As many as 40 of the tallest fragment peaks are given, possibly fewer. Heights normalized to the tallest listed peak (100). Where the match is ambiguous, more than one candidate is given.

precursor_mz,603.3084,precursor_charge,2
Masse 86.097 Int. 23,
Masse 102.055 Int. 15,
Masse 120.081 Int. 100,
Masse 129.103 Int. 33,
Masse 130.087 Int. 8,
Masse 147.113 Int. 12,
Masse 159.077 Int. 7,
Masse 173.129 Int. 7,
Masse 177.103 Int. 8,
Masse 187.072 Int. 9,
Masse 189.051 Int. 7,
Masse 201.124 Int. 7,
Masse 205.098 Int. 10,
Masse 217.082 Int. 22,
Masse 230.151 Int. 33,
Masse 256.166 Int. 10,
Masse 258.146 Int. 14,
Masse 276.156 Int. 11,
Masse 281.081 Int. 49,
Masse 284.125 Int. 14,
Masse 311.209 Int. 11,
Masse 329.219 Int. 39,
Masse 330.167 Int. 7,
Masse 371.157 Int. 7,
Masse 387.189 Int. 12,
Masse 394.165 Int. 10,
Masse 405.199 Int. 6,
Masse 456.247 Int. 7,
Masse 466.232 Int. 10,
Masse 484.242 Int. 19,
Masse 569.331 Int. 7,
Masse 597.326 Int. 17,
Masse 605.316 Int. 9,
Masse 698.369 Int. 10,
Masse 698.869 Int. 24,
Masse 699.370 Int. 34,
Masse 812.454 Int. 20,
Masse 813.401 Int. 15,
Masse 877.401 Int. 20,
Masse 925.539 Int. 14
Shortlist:
#1 TKVPGESLIM(+15.99)D, probability 99%
Modified residues: oxidation on M10
Molecular formula: C51H88N12O19S
Precursor error: +1.1 ppm
Share of listed intensity explained: 54%
Bond coverage: 5 of 10
Annotated peaks: L/I immonium (86.10) | E immonium (102.06) | y2-CH4SO (217.08) | b2 (230.15) | y2 (281.08) | internal-PGE (284.13) | b3-H2O (311.21) | b3 (329.22) | y3-CH4SO (330.17) | internal-PGES (371.16) | internal-GESL (387.19) | y3 (394.17) | internal-PGESL (484.24) | internal-PGESLI (597.33) | b7 (699.37) | b8 (812.45) | y8-CH4SO (813.40) | y8 (877.40) | b9 (925.54)

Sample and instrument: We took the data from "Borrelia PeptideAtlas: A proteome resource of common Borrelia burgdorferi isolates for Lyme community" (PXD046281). Material from Borreliella burgdorferi was analysed. Recorded for this sample: run type: fraction series; strain: B31-5A4; extract: total proteome, high pH reversed-phase fractionation; fraction: fraction 9.